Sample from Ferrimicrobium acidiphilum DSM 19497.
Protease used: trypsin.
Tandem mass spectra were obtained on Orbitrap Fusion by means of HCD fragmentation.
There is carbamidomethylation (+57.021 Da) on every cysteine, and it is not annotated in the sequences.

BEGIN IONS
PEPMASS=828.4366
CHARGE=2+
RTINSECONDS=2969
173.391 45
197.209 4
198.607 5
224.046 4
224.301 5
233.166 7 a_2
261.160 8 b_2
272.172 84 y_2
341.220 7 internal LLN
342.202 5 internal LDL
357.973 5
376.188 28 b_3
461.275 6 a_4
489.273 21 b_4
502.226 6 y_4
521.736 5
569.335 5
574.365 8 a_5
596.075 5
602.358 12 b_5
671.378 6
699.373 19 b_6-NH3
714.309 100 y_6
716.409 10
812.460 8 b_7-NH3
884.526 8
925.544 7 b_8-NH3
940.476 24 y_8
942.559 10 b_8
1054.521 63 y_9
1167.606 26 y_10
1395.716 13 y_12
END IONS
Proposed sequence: FLDLLNLLPDDDPR
Certainty: 99%
Mods: none
Chemical formula: C75H118N18O24
Monoisotopic mass: 1654.8566 Da
Precursor mass error: +1.2 ppm
Bond coverage: 8 of 13
Protein's organism: Ferrimicrobium acidiphilum
Neutral mass: 1654.859 Da
Order not shown by the fragments: F1-L2, P9-D10, P13-R14